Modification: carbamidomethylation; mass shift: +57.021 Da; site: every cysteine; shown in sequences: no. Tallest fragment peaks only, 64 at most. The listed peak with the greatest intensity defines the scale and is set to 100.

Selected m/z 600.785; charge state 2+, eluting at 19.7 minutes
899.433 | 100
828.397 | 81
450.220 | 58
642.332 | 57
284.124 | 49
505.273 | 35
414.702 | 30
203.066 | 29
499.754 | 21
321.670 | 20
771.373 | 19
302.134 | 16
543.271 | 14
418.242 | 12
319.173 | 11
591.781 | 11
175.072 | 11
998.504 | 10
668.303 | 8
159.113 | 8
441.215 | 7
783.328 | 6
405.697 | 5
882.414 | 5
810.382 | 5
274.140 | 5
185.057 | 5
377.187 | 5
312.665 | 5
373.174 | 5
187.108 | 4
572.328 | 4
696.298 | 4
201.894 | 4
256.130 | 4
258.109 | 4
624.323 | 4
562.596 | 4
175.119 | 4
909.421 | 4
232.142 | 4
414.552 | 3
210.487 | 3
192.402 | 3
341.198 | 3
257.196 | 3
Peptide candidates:
1. DSVAGEHSVSGR	0.99
Formula: C47H77N17O20 | Intensity explained: 95% | Cleavages seen: 11 of 11 | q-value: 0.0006 | Precursor neutral mass: 1199.555 Da | Termini: one end was not made by the enzyme
Explained peaks: {"int SV-CO": 159.113, "a2+": 175.072, "y1+": 175.119, "b2-H2O+": 185.057, "int SV": 187.108, "b2+": 203.066, "y2+": 232.142, "int AGE": 258.109, "a3+": 274.140, "b3-H2O+": 284.124, "b3+": 302.134, "y6-H2O++": 312.665, "y3+": 319.173, "y6++": 321.670, "b4+": 373.174, "y7-H2O++": 377.187, "y8-H2O++": 405.697, "y8++": 414.702, "y4+": 418.242, "y9-H2O++": 441.215, "y9++": 450.220, "y10++": 499.754, "y5+": 505.273, "y11++": 543.271, "parent-H2O++": 591.781, "y6-H2O+": 624.323, "y6+": 642.332, "a7+": 668.303, "b7+": 696.298, "y7+": 771.373, "b8+": 783.328, "y8-H2O+": 810.382, "y8+": 828.397, "y9-NH3+": 882.414, "y9+": 899.433, "y10+": 998.504}

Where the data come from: The digest was prepared with Asp-N. Mass spectrometer Orbitrap Exploris 480, fragmentation HCD.